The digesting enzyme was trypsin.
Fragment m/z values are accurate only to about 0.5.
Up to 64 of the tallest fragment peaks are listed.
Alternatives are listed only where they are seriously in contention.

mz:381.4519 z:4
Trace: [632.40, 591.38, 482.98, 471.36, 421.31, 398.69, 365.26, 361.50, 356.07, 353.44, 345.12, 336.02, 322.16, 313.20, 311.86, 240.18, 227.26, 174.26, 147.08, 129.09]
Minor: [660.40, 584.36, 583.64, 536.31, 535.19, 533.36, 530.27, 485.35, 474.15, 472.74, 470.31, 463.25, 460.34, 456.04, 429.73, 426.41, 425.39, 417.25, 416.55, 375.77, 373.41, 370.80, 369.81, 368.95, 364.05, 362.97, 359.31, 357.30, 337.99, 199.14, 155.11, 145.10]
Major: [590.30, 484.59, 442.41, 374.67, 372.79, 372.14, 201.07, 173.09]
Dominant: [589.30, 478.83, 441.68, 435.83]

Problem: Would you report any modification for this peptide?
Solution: No.

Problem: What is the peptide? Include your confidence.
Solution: AEEKTDQHLNPLK - 0.99

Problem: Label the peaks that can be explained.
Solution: 147.08 is y1; 173.09 is a2; 201.07 is b2; 357.30 is y3; 425.39 is y7²⁺; 441.68 is y11³⁺; 484.59 is y12³⁺; 584.36 is y5

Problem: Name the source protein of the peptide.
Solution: 2-hydroxyacyl-CoA lyase 2 (CGI_10016018, K1QG61), residues 443 to 455; it is shared, with other genes numbering 1.

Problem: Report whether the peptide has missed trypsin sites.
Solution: 1 found, after K4.

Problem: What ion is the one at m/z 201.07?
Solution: Peak m/z 201.07 -> b2: the first 2 residues (AE), charge 1+.

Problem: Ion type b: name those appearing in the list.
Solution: b2.